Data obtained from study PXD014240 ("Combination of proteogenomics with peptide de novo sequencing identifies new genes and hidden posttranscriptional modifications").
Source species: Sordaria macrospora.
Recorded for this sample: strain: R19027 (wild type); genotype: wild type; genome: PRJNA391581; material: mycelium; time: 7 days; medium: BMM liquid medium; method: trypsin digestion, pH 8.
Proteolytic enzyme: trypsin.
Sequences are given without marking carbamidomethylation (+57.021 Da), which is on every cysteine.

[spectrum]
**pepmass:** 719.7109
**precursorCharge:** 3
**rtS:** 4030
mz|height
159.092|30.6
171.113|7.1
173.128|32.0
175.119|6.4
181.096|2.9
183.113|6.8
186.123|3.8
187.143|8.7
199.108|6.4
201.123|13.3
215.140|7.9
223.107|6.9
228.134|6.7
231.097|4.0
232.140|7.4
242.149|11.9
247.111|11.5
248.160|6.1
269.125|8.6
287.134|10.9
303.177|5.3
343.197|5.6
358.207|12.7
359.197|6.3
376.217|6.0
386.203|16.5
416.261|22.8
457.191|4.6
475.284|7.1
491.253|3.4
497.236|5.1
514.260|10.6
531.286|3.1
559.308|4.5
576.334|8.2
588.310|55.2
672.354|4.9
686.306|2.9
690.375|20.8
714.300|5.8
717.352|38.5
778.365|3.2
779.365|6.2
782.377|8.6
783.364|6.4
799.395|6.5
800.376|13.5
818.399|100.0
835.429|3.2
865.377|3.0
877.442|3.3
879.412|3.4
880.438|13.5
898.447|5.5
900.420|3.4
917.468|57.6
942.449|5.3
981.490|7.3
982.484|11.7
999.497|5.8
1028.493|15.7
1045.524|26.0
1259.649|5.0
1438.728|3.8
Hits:
* ATNVQGDIVTLQVTEGDLAGR, 99%
Modified residues: none
Cleavages seen: 17 of 20
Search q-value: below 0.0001
Protein match: Transcription elongation factor SPT5 (SMACR_07456, A0A8S8ZBN5)
Residues: 509-529
Taxon: Sordaria macrospora
Precursor neutral mass: 2156.111 Da
Marked peaks: 173.13 VT-28 internal, 175.12 y1, 183.11 VT-18 internal, 187.14 TL-28 internal, 201.12 VT internal, 215.14 TL internal, 228.13 VQ internal, 231.10 TE internal, 232.14 y2, 242.15 LQ internal, 269.13 b3-18, 287.13 b3, 303.18 y3, 343.20 TLQ internal, 358.21 a4, 386.20 b4, 416.26 y4, 497.24 b5-17, 514.26 b5, 531.29 y5, 588.31 y6, 686.31 b7, 717.35 y7, 782.38 b8-17, 799.40 b8, 800.38 y8-18, 818.40 y8, 880.44 b9-18, 917.47 y9, 981.49 b10-18, 982.48 b10-17, 999.50 b10, 1028.49 y10-17, 1045.52 y10, 1259.65 y12